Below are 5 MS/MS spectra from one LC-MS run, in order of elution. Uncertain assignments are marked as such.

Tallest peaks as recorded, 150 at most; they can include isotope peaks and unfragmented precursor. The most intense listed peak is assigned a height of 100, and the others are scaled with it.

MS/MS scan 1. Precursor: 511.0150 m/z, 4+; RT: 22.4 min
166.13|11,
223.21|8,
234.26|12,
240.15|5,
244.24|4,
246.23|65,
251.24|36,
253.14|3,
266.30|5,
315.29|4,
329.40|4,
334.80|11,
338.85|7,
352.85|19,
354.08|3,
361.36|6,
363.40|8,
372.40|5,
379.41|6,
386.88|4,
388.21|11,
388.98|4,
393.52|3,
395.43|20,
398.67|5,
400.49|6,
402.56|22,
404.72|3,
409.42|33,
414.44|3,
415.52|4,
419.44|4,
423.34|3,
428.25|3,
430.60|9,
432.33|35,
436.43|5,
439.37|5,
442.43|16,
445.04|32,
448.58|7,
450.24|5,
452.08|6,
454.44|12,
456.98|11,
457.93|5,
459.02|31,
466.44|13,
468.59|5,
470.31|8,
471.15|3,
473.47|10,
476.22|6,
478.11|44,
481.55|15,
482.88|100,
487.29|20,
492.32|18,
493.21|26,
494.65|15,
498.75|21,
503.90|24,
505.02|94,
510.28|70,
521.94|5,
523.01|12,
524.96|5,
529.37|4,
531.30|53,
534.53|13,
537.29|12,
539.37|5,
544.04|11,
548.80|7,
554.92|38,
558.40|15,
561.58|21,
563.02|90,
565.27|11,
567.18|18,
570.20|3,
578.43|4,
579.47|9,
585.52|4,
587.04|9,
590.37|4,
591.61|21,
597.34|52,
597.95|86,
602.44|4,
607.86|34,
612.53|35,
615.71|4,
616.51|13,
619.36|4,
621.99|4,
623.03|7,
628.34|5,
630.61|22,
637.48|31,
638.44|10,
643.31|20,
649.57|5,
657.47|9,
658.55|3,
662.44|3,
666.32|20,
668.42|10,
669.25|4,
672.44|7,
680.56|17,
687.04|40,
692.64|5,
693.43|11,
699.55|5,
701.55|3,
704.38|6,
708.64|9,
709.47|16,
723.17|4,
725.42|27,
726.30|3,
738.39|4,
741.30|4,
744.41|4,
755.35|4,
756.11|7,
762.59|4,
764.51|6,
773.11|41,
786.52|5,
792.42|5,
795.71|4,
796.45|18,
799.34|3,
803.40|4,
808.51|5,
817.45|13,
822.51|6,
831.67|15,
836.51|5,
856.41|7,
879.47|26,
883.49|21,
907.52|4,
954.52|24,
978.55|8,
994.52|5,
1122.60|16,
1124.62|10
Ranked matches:
* LHKIDDHVGAASAGHVADAR isolated at M+1 | high
Peak assignments:
  223.21 a2
  246.23 y2
  251.24 b2
  334.80 y6^2
  432.33 y4
  442.43 y9^2
  478.11 y10^2
  492.32 b4
  531.30 y5
  544.04 b10^2
  554.92 y17^3
  579.47 b11^2
  590.37 b5-17
  597.34 y18^3
  643.31 y19^3
  668.42 y6
  669.25 y6+i
  687.04 b14^2
  704.38 b6-18
  725.42 y7
  726.30 y7+i
  796.45 y8
  831.67 y17^2 or b17-18^2
  883.49 y9
  954.52 y10

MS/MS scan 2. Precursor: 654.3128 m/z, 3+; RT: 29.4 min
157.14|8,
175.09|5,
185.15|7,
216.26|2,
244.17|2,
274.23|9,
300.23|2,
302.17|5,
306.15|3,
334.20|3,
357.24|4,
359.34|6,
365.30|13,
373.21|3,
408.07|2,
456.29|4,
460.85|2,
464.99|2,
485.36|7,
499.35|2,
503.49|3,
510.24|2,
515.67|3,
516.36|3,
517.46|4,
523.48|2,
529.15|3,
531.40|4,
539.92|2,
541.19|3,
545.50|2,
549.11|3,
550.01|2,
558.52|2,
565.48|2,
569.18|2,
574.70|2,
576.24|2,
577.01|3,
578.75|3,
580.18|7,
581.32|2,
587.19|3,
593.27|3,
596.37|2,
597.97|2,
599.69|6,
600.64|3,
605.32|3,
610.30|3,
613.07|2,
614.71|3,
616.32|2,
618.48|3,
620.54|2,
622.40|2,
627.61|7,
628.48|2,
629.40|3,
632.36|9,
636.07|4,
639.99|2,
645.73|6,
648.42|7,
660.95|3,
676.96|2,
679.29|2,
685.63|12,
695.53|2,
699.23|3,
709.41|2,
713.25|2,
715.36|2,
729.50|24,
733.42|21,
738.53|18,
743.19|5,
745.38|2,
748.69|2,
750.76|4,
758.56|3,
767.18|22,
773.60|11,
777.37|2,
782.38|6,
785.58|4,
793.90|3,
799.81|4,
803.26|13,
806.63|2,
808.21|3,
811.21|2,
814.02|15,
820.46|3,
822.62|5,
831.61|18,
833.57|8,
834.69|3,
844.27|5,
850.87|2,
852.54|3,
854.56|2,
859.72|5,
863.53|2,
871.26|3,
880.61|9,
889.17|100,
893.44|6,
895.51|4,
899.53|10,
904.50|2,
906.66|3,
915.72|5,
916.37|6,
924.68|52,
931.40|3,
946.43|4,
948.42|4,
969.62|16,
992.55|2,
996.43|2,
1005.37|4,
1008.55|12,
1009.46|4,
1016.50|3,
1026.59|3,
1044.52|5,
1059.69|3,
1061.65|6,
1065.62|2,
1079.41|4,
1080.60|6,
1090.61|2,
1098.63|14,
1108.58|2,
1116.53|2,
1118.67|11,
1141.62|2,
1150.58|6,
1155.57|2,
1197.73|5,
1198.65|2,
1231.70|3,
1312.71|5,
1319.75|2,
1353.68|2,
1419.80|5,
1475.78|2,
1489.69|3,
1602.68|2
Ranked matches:
* LAD(cam)EYDVEHVTTGDALR | low
* LADE(cam)YDVEHVTTGDALR | very low
* LADEYD(cam)VEHVTTGDALR | very low
Peak assignments (top candidate):
  175.09 y1
  185.15 b2
  357.24 b3
  359.34 y3
  456.29 y4-18
  485.36 y9^2
  531.40 y5
  632.36 y6
  715.36 y7-18
  729.50 y13-18^2
  733.42 y7
  738.53 y13^2
  803.26 y14^2
  863.53 b7
  889.17 y15^2
  924.68 y16^2
  969.62 y9
  1098.63 y10
  1197.73 y11
  1198.65 y11+i
  1312.71 y12
  1475.78 y13
  1602.68 b14

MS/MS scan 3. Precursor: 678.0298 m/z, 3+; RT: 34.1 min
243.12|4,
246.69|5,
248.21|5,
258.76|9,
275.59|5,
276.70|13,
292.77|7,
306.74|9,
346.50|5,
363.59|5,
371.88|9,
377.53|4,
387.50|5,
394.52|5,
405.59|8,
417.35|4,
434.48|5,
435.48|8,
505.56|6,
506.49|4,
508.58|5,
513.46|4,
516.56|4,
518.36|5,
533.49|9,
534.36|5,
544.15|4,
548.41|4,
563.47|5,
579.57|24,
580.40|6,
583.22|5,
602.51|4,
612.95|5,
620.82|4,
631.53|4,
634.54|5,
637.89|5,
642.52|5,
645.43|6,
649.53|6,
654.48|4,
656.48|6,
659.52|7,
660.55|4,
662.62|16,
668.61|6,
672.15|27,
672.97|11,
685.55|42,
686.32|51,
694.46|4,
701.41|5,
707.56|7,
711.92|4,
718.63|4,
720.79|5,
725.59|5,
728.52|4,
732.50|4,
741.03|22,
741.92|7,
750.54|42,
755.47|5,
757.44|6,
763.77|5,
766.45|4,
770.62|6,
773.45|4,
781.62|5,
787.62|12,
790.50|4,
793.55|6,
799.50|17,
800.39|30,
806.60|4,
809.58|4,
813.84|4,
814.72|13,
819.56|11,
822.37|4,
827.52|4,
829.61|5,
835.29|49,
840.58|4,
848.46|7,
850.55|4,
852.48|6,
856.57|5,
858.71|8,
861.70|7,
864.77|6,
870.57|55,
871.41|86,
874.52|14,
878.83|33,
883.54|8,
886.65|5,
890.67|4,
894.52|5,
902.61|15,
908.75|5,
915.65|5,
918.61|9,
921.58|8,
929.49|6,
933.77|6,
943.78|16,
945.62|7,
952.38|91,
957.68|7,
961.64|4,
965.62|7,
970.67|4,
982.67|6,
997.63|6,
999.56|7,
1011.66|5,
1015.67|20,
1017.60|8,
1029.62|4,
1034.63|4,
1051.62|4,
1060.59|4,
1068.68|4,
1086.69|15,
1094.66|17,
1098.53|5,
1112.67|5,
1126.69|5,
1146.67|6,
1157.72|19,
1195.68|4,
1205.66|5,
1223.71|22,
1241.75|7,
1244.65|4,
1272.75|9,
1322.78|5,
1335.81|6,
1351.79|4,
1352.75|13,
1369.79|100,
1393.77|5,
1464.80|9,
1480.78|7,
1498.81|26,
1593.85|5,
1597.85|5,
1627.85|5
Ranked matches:
* KYAAVEPDAALDRLLEEK isolated at M+1 | high
Peak assignments:
  518.36 y4
  533.49 b5 or y14^3
  579.57 y10^2
  631.53 y5
  645.43 b6-17
  672.15 precursor-18^3
  685.55 y12^2
  741.03 y13-18^2
  757.44 b14^2
  787.62 y6
  799.50 y14^2
  835.29 y15^2
  870.57 y16^2
  874.52 b8
  878.83 b16^2
  902.61 y7
  945.62 b9
  952.38 y17^2
  997.63 y8-18
  1015.67 y8
  1086.69 y9
  1157.72 y10
  1244.65 b12
  1272.75 y11
  1352.75 y12-17
  1369.79 y12
  1498.81 y13
  1597.85 y14

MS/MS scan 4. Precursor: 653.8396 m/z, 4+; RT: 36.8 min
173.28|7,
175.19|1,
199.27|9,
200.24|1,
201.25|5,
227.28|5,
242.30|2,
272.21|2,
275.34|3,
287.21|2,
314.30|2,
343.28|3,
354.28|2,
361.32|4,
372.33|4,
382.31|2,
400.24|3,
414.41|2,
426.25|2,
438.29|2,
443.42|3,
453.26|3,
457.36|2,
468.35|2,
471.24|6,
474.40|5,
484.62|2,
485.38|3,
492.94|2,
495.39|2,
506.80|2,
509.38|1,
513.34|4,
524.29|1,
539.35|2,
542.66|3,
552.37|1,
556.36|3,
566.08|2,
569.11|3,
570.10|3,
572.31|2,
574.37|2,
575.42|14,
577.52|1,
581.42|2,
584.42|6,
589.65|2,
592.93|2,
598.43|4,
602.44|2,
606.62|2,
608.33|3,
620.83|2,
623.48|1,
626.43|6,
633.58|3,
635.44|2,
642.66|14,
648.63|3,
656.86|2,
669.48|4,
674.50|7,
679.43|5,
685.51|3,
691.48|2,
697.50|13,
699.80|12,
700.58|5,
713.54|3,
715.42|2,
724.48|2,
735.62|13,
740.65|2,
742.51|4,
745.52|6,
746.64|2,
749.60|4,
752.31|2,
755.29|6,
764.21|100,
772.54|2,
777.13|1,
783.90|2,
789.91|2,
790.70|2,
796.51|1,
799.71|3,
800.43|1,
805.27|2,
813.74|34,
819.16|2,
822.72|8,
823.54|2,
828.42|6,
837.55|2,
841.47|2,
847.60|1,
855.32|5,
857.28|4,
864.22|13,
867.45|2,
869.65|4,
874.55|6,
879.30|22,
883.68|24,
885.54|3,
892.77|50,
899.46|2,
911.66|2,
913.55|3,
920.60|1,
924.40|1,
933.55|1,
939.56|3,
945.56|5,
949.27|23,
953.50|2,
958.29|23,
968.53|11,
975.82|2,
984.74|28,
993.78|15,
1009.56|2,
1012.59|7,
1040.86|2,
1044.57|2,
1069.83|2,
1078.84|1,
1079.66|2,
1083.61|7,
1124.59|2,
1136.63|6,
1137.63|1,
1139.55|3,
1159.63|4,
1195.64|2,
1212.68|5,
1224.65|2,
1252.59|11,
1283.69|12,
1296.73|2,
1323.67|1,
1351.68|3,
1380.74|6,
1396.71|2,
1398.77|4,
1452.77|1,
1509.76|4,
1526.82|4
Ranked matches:
* LLGGDGLAMGTVGADFGGYREWLKK isolated at M+1 | high
Peak assignments:
  199.27 a2
  227.28 b2
  275.34 y2
  513.34 b6
  574.37 y4
  626.43 b7
  642.66 y10^2
  679.43 b8-18
  685.51 y5-18
  697.50 b8
  699.80 y11^2
  735.62 y12^2
  764.21 y13^2
  813.74 y14^2
  828.42 b9
  864.22 y15^2
  867.45 b10-18
  883.68 y16-18^2
  885.54 b10
  892.77 y16^2
  949.27 y17-18^2
  958.29 y17^2
  968.53 b11-18
  984.74 y18-18^2
  993.78 y18^2
  1079.66 y8
  1136.63 y9
  1137.63 y9+i
  1283.69 y10
  1380.74 y11-18
  1398.77 y11
  1526.82 y13

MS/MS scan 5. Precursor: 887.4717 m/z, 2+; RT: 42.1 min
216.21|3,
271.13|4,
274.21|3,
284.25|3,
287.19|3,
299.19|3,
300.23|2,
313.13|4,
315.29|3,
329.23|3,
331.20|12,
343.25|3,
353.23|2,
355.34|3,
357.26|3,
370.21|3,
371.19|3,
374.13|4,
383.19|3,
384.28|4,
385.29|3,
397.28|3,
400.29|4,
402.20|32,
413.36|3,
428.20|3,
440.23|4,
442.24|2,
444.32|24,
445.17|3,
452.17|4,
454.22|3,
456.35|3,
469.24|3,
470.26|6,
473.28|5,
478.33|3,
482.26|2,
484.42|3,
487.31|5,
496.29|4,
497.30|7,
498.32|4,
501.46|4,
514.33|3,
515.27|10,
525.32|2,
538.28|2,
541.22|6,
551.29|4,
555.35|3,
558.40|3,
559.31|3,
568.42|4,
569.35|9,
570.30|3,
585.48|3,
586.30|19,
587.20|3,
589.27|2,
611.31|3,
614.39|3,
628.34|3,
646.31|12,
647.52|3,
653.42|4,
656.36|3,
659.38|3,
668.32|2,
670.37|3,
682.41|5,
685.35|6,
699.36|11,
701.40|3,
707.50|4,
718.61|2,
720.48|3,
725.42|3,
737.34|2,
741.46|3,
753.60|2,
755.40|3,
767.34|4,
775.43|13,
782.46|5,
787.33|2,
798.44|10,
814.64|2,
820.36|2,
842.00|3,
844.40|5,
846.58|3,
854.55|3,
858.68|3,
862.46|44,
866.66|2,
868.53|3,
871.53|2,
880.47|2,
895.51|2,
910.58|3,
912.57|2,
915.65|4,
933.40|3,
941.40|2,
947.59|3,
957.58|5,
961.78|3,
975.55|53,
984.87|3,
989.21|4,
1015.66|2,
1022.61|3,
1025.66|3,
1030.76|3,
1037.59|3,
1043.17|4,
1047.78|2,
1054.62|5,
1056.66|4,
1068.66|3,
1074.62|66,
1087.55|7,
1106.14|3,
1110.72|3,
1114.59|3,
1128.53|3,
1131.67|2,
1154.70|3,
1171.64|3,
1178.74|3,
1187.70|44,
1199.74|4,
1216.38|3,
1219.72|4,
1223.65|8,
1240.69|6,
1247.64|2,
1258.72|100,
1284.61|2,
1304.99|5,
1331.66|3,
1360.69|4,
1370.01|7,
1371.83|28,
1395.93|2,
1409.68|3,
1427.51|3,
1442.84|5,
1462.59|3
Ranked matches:
* DTNAIAIVLSESDGLVR isolated at M+1 | high
Peak assignments:
  274.21 y2
  313.13 b3-18
  331.20 b3
  384.28 b4-18
  402.20 b4
  444.32 y4
  445.17 y4+i
  487.31 a5
  497.30 b5-18
  515.27 b5
  559.31 y5
  569.35 b6-17
  570.30 b6-17+i
  586.30 b6
  587.20 b6+i
  628.34 y6-18
  646.31 y6
  682.41 b7-17
  699.36 b7
  775.43 y7
  798.44 b8
  844.40 y8-18
  862.46 y8
  957.58 y9-18
  975.55 y9
  1074.62 y10
  1187.70 y11
  1240.69 y12-18
  1258.72 y12
  1371.83 y13
  1442.84 y14

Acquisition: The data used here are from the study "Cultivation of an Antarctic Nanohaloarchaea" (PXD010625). Experimental condition: run type: fraction series; organism: Candidatus Nanohaloarchaeum antarcticus with Halorubrum lacusprofundi (enrichment co-culture); material: cells (whole cell protein extract); extract: SDS-PAGE gel slice, in-gel trypsin digest; fraction: gel slice below 52 kDa. Enzyme: trypsin. Measured on Orbitrap Fusion Lumos. Fragment masses are of low resolution, good to about 0.5 m/z.